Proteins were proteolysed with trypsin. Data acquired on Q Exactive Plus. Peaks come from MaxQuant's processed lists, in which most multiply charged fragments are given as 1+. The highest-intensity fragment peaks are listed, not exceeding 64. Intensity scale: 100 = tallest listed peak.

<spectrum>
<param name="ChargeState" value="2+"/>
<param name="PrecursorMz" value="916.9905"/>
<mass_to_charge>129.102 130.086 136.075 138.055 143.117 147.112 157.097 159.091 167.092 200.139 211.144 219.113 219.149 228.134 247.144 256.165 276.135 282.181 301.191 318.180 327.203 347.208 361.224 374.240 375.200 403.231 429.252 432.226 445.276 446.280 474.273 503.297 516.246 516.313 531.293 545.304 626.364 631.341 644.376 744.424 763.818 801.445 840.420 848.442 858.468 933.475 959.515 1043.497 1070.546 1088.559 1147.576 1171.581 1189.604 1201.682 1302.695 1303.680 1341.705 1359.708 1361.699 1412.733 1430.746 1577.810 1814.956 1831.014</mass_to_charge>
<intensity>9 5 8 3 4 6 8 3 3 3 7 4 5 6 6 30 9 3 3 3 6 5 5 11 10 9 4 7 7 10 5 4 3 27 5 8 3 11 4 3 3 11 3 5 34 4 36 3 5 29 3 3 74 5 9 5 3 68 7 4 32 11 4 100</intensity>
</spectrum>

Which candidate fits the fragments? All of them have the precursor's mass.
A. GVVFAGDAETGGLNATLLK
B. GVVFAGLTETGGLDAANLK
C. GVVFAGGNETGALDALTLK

Choose B, GVVFAGLTETGGLDAANLK. Number of matched b and y ions: 10 for A, 21 for B and 10 for C.

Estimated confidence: 0.99
Peak identities: 129.102 [a2]; 130.086 [y1-17]; 147.112 [y1]; 157.097 [b2]; 200.139 [internal NL-28]; 219.113 [internal FA]; 219.149 [internal VF-28]; 228.134 [internal NL]; 247.144 [internal VF]; 256.165 [b3]; 276.135 [internal FAG]; 318.180 [internal VFA]; 374.240 [y3]; 375.200 [internal VFAG]; 403.231 [b4]; 445.276 [y4]; 474.273 [b5]; 503.297 [a6]; 516.313 [y5]; 531.293 [b6]; 626.364 [b7-18]; 631.341 [y6]; 644.376 [b7]; 744.424 [y7]; 801.445 [y8]; 858.468 [y9]; 959.515 [y10]; 1070.546 [y11-18]; 1088.559 [y11]; 1189.604 [y12]; 1302.695 [y13]; 1341.705 [y14-18]; 1359.708 [y14]; 1412.733 [y15-18]; 1430.746 [y15]; 1577.810 [y16]